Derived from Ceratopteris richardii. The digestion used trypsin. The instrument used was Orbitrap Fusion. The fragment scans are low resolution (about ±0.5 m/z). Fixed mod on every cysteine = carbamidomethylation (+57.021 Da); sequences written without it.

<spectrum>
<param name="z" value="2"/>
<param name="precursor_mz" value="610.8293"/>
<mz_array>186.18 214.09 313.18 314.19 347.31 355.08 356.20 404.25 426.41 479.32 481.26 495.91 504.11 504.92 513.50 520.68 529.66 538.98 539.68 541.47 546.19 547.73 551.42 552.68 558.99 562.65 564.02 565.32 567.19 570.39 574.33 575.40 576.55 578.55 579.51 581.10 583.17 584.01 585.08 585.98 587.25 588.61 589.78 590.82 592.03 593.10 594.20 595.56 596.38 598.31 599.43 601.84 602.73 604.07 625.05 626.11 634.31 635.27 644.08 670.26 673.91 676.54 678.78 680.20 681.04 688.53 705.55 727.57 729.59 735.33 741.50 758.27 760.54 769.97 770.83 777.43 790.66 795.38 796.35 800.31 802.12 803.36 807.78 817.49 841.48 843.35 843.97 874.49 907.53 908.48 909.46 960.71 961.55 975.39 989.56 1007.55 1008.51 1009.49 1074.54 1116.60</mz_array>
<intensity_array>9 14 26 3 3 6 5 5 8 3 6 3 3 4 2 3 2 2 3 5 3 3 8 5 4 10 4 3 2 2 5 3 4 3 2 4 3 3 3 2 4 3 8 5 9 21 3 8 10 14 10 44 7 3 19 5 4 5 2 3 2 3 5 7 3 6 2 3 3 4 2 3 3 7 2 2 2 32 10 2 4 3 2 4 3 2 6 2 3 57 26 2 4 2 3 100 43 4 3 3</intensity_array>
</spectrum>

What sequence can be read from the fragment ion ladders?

Taking the precursor at m/z 610.8293 with its charge of 2+, we get a neutral mass of 1219.644 Da.

y series | from C-terminus | start H2O + H+ (19.018):
y ion 347.31: +328.29 = a gap (residues unknown)
y ion 404.25: +56.94 = G
y ion 551.42: +147.17 = F
y ion 795.38: +243.96 = possibly D + E, or F + P, or L/I + M, or M(+15.99) + P
y ion 908.48: +113.10 = L/I
y ion 1007.55: +99.07 = V
From the last y ion up to MH+: 213.10 = possibly G + R, or N + V

b series, N-terminal residue first, counted from a proton (1.007):
b2 214.09: +213.08 = possibly G + R, or N + V
b3 313.18: +99.09 = V
b4 426.41: +113.23 = L/I
b6 670.26: +243.85 = possibly D + E, or F + P, or L/I + M, or M(+15.99) + P
b7 817.49: +147.23 = F
b8 874.49: +57.00 = G
b9 975.39: +100.90 = T
b10 1074.54: +99.15 = V
MH+ - H2O - last b ion: 128.10 = K/Q

Result: (213.08 Da)VL(243.85 Da)FGTV(K/Q), incomplete where a mass is shown. Each L may be isoleucine.

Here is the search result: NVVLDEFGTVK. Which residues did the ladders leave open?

213.08 Da is NV, whose residues add up to 213.111.
243.85 Da is DE, whose residues add up to 244.070.
The peptide's calculated mass is 1219.645 Da.

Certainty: confident, 99%
Peaks accounted for: 347.31 [y3]; 404.25 [y4]; 551.42 [y5]; 795.38 [y7]; 908.48 [y8]; 1007.55 [y9]; 214.09 [b2]; 313.18 [b3]; 426.41 [b4]; 670.26 [b6]; 817.49 [b7]; 874.49 [b8]; 975.39 [b9]; 1074.54 [b10]; 777.43 [y7-18]; 989.56 [y9-18]; 186.18 [a2]; 601.84 [p-18^2+]; 796.35 [y7 isotope]; 909.46 [y8 isotope]; 1008.51 [y9 isotope]